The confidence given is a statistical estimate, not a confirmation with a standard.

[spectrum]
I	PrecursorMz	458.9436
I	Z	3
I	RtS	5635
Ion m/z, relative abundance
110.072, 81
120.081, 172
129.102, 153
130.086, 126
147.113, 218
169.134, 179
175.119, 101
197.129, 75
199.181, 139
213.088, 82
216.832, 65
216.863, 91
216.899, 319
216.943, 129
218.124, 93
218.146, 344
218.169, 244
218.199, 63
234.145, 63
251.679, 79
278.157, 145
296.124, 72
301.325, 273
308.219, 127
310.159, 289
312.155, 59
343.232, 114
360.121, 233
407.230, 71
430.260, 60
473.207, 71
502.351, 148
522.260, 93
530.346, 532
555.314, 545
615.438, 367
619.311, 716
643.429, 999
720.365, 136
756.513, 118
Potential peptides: {"IRFLILPDM(ox)LK": "99%"}
Mods: oxidation on M9
Elemental formula: C65H111N15O15S
Explained intensity: 63%
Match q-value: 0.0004
Stretches of unproven order: I1-L4, M9-L10
Annotated peaks: 147.113 is y1 | 407.230 is y3 | 522.260 is y4 | 619.311 is y5 | 310.159 is y5^2 | 530.346 is b4 | 643.429 is b5 | 756.513 is b6 | 129.102 is y1-18 | 130.086 is y1-17 | 343.232 is y3-64 | 555.314 is y5-64 | 502.351 is a4 | 615.438 is a5 | 213.088 is internal PD | 360.121 is internal PDM(ox) | 473.207 is internal LPDM(ox) | 120.081 is imm. F

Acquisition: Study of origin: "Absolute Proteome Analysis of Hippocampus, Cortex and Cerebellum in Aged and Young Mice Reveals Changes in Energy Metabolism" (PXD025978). Sample organism: Mus musculus. Sample conditions: strain: C57BL/10J; extract: SDS lysate, MED FASP LysC and trypsin digest. Digestion was done with trypsin. Instrument and fragmentation method: Q Exactive HF, HCD.